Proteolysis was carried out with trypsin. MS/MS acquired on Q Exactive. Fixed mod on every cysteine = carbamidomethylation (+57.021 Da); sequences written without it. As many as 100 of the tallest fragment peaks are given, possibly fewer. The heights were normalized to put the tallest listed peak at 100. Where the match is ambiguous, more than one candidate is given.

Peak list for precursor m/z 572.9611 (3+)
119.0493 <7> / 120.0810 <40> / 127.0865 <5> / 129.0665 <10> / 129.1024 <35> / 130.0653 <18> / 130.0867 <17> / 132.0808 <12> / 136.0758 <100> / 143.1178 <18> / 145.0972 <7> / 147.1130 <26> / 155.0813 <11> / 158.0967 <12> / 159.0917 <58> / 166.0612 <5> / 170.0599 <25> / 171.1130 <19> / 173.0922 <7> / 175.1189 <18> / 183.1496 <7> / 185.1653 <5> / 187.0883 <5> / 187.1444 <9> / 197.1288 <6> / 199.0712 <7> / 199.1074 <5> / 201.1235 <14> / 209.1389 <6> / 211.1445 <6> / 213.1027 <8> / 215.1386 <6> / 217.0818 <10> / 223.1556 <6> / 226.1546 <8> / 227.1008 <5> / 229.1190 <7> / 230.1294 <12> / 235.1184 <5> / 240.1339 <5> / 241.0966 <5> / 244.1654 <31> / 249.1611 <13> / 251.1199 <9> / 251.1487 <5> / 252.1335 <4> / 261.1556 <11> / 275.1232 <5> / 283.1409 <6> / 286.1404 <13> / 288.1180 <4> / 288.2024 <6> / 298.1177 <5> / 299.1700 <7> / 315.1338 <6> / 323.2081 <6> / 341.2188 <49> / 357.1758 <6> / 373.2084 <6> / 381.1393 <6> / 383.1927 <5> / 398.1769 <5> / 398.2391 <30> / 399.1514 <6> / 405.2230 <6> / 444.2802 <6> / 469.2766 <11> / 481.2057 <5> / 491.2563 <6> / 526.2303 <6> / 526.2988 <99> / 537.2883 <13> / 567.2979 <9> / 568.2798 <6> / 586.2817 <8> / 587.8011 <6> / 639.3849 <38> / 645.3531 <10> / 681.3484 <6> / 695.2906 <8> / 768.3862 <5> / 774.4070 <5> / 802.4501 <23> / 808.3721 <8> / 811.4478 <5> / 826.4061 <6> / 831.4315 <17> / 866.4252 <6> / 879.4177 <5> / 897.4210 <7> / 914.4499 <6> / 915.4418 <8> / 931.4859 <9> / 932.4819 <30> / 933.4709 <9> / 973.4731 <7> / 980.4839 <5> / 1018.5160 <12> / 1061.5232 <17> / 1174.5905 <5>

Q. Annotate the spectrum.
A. 147.1130: y1 +K; 244.1654: y2 +P; 341.2188: y3 +P; 398.2391: y4 +G; 469.2766: y5 +A; 526.2988: y6 +G; 639.3849: y7 +I; 802.4501: y8 +Y; 931.4859: y9 +E; 1018.5160: y10 +S; 681.3484: y13^2 +ETL; 171.1130: b2 +VA; 299.1700: b3 +Q; 586.2817: b6 +GET; 915.4418: b9 +LSE; 129.1024: y1-18; 130.0867: y1-17; 226.1546: y2-18; 323.2081: y3-18; 914.4499: y9-17; 568.2798: b6-18; 768.3862: b8-18; 897.4210: b9-18; 143.1178: a2; 127.0865: int GP-28; 129.0665: int GA; 155.0813: int GP; 187.1444: int TL-28; 197.1288: int TL-18; 199.0712: int SE-18; 201.1235: int LS; 215.1386: int TL; 217.0818: int SE; 252.1335: int GPP; 283.1409: int GAGP; 288.1180: int GET; 136.0758: imm(Y)

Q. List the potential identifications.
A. VAQGETLSEYIGAGPPK
Chance of being right: 0.90

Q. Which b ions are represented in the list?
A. b2, b3, b6 and b9.

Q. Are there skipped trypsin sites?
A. No missed sites.

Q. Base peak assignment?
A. What appears at m/z 136.0758 is imm(Y), namely the immonium ion of tyrosine.

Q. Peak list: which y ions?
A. y1, y2, y3, y4, y5, y6, y7, y8, y9, y10 and y13.